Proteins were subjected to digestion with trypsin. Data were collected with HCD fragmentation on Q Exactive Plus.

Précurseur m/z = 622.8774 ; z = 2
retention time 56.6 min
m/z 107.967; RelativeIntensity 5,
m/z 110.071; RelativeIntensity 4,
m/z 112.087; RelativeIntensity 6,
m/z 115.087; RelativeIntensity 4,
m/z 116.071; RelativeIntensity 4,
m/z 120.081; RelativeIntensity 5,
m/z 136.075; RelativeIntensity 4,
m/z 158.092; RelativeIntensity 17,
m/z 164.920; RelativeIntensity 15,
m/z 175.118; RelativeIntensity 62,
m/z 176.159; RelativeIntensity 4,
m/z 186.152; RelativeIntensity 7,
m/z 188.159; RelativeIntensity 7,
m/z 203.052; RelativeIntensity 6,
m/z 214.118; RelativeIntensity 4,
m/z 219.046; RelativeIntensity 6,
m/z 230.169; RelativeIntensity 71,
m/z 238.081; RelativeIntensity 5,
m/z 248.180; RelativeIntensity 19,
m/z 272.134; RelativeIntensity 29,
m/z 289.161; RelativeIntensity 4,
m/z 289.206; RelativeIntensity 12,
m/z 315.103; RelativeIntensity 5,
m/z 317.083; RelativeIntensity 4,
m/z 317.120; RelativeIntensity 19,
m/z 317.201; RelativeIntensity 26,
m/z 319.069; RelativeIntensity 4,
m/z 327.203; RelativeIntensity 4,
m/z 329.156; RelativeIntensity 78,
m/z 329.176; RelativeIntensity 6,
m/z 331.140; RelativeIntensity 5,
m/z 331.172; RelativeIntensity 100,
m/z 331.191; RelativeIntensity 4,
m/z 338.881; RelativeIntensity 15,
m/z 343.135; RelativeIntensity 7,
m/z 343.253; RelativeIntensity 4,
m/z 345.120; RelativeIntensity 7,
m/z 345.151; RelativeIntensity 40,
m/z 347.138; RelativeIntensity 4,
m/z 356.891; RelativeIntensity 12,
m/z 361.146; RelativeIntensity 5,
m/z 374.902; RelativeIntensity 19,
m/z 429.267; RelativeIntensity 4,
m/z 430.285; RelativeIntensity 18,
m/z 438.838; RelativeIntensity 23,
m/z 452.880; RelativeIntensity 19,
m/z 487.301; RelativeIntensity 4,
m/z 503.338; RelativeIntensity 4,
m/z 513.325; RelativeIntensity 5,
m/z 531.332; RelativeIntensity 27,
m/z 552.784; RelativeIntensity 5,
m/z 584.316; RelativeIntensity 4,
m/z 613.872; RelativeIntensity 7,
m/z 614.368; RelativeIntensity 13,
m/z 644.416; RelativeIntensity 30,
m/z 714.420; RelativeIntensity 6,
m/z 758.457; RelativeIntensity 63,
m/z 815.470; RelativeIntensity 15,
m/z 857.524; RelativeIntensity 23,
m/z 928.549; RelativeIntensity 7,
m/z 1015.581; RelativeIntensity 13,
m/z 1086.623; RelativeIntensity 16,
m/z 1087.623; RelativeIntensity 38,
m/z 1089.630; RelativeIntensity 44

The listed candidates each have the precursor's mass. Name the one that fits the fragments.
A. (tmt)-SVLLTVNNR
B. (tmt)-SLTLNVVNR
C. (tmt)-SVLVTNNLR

Answer: B

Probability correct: 99%
Ions assigned:
m/z 175.12: y1
m/z 289.16: y2
m/z 487.30: y4
m/z 714.42: y6
m/z 815.47: y7
m/z 928.55: y8
m/z 317.20: b1
m/z 430.29: b2
m/z 531.33: b3
m/z 644.42: b4
m/z 758.46: b5
m/z 857.52: b6
m/z 158.09: y1-NH3
m/z 272.13: y2-NH3
m/z 584.32: y5-NH3
m/z 513.33: b3-H2O
m/z 289.21: a1
m/z 503.34: a3
m/z 613.87: precursor-H2O^2
m/z 614.37: precursor-NH3^2
m/z 327.20: internal LNV
m/z 112.09: Imm-R-NH3
m/z 230.17: whole tag